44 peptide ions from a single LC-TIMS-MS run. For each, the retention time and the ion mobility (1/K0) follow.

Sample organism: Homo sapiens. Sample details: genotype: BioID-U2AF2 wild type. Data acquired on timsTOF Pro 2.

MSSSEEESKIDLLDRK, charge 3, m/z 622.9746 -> 1/K0 0.920, RT 47.6 min
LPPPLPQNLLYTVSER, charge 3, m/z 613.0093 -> 1/K0 0.897, RT 88.5 min
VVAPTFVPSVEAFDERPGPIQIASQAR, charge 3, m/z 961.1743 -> 1/K0 1.049, RT 86.7 min
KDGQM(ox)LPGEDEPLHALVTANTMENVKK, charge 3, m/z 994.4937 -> 1/K0 1.197, RT 63.3 min
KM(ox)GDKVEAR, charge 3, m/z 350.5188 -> 1/K0 0.717, RT 87.2 min
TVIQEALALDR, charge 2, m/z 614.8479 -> 1/K0 0.945, RT 71.3 min
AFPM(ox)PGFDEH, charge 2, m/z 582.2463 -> 1/K0 0.928, RT 56.8 min
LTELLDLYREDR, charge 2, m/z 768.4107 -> 1/K0 1.095, RT 70.0 min
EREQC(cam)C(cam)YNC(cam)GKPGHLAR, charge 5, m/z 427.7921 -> 1/K0 0.777, RT 14.1 min
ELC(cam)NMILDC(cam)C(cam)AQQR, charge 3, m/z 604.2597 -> 1/K0 0.885, RT 63.0 min
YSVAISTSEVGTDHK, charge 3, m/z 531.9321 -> 1/K0 0.864, RT 46.5 min
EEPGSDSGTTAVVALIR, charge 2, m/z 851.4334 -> 1/K0 1.198, RT 71.7 min
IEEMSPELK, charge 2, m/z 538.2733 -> 1/K0 0.898, RT 46.5 min
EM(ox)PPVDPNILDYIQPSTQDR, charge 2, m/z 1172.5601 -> 1/K0 1.269, RT 90.0 min
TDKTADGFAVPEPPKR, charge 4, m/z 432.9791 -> 1/K0 0.821, RT 43.5 min
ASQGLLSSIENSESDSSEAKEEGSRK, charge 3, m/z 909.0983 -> 1/K0 1.129, RT 51.9 min
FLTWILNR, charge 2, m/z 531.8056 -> 1/K0 0.904, RT 81.8 min
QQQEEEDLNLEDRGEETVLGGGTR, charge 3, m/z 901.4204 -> 1/K0 1.025, RT 61.2 min
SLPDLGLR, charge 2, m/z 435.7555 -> 1/K0 0.816, RT 61.3 min
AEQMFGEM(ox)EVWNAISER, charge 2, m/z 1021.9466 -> 1/K0 1.191, RT 83.2 min
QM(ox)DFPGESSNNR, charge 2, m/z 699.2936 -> 1/K0 0.992, RT 33.9 min
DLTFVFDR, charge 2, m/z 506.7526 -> 1/K0 0.865, RT 77.5 min
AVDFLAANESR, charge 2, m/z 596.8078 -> 1/K0 0.941, RT 55.4 min
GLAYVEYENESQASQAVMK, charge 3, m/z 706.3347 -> 1/K0 1.001, RT 64.4 min
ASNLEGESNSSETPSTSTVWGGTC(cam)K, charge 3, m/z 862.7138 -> 1/K0 1.132, RT 56.0 min
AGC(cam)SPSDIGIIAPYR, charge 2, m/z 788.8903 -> 1/K0 1.058, RT 66.4 min
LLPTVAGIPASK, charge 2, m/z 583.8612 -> 1/K0 0.952, RT 62.8 min
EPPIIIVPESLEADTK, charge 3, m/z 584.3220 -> 1/K0 0.912, RT 84.1 min
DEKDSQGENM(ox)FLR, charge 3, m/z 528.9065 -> 1/K0 0.811, RT 39.4 min
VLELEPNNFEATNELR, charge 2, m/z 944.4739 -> 1/K0 1.137, RT 74.6 min
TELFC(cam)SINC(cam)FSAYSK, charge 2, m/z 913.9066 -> 1/K0 1.131, RT 77.8 min
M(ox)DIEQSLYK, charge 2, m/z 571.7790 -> 1/K0 0.914, RT 47.9 min
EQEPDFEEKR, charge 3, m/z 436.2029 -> 1/K0 0.794, RT 32.0 min
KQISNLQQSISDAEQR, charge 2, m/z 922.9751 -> 1/K0 1.126, RT 46.0 min
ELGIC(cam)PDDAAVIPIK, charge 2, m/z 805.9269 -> 1/K0 1.072, RT 79.6 min
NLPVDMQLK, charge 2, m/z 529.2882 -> 1/K0 0.894, RT 60.7 min
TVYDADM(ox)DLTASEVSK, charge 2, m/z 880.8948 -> 1/K0 1.108, RT 55.4 min
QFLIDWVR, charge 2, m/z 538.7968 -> 1/K0 0.905, RT 82.3 min
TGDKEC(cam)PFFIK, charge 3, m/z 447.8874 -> 1/K0 0.791, RT 52.2 min
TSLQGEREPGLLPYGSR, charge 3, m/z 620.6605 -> 1/K0 0.904, RT 55.2 min
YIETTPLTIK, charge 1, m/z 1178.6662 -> 1/K0 1.420, RT 59.5 min
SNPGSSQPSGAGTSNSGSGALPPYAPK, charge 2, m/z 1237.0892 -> 1/K0 1.275, RT 49.1 min
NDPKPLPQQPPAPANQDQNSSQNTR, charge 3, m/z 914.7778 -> 1/K0 1.005, RT 37.6 min
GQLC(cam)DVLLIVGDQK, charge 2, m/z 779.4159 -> 1/K0 1.062, RT 83.7 min